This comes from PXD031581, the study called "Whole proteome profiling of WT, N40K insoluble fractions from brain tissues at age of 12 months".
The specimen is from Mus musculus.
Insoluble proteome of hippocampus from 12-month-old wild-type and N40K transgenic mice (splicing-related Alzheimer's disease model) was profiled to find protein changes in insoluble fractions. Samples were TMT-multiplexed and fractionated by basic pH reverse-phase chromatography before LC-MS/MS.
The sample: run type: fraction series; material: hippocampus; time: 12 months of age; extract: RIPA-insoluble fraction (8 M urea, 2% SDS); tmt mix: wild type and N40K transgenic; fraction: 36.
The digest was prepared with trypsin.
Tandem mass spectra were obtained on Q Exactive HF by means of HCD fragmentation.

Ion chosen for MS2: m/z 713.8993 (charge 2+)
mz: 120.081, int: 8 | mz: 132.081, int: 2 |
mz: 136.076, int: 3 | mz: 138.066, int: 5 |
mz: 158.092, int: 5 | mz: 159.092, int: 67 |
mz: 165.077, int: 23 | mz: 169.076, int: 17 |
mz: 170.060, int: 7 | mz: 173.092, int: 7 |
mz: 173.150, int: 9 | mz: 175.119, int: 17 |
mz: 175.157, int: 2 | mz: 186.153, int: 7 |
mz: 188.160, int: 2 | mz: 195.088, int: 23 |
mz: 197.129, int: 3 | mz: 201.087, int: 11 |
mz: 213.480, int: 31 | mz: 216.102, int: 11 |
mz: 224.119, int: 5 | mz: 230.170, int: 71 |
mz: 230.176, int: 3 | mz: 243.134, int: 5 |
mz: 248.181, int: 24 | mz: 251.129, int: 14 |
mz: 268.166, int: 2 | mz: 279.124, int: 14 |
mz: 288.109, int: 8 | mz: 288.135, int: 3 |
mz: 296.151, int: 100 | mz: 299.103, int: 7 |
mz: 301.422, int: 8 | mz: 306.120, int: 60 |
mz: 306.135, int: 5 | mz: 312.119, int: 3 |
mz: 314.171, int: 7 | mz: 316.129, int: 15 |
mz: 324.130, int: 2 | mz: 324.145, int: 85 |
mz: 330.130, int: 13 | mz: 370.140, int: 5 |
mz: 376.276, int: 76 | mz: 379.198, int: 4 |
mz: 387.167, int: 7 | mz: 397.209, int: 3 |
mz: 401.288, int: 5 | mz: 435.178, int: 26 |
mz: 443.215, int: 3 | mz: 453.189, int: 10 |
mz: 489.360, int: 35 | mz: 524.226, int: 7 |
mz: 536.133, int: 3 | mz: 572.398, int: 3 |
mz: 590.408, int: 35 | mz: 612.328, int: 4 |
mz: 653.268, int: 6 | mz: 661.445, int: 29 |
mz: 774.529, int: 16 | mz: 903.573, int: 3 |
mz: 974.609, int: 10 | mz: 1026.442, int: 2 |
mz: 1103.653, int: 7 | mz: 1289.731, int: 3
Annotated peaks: 376.276 y1 +K[+229.1629], 489.360 y2 +L, 590.408 y3 +T, 661.445 y4 +A, 774.529 y5 +L, 903.573 y6 +E, 974.609 y7 +A, 1103.653 y8 +E, 1289.731 y9 +W, 324.145 b2 +HW, 453.189 b3 +E, 524.226 b4 +A, 653.268 b5 +E, 572.398 y3-H2O, 306.135 b2-H2O, 435.178 b3-H2O, 296.151 a2, 173.092 AT internal, 201.087 EA internal, 243.134 EL internal, 288.135 WE-CO internal, 312.119 EAE-H2O internal, 314.171 AEL internal, 316.129 WE internal, 330.130 EAE internal, 387.167 WEA internal, 443.215 EAEL internal, 159.092 Imm-W, 230.170 intact tag
Putative peptide: HWEAELATLK[+229.1629] (confident)
Mods: a TMT 6/10/11-plex tag on K10 | Theoretical neutral mass: 1425.7819 Da | Mass error: +1.5 ppm | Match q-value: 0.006 | Neutral mass: 1425.784 Da | Residues whose order the peaks leave open: none